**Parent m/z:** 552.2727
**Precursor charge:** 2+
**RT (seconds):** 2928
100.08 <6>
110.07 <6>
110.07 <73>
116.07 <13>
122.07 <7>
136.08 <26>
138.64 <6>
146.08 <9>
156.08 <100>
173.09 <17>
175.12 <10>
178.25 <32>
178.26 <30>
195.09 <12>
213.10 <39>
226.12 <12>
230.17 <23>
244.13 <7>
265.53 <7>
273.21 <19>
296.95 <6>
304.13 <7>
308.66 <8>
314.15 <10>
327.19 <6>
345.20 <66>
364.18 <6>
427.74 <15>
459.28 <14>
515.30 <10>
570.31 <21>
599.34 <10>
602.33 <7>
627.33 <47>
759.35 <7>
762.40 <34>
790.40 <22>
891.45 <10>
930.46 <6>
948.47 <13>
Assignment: [TMT6plex]-DPQGYTGH
Confidence in the match: firm
Modifications: a TMT 6/10/11-plex tag on the N-terminus | Precursor error: +5.6 ppm | Cleavages seen: 6 of 7 | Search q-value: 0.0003 | Protein's organism: Desulfitobacterium hafniense | Neutral mass: 1102.531 Da
Labelled peaks: 110.07 [Imm-H]; 136.08 [Imm-Y]; 156.08 [y1]; 195.09 [y2-18]; 213.10 [y2]; 226.12 [internal-PQ]; 230.17 [tag ion]; 314.15 [y3]; 345.20 [b1]; 570.31 [b3]; 599.34 [a4]; 627.33 [b4]; 759.35 [y7]; 762.40 [a5]; 790.40 [b5]; 891.45 [b6]; 930.46 [b7-18]; 948.47 [b7]

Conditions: The sample material stems from Desulfitobacterium hafniense DCB-2. Sample conditions: strain: DCB-2; material: cells; extract: OFF-Gel peptide fraction; fraction: 04. Proteins were cut into peptides with trypsin. How were the spectra acquired? On Orbitrap Fusion Lumos, using HCD.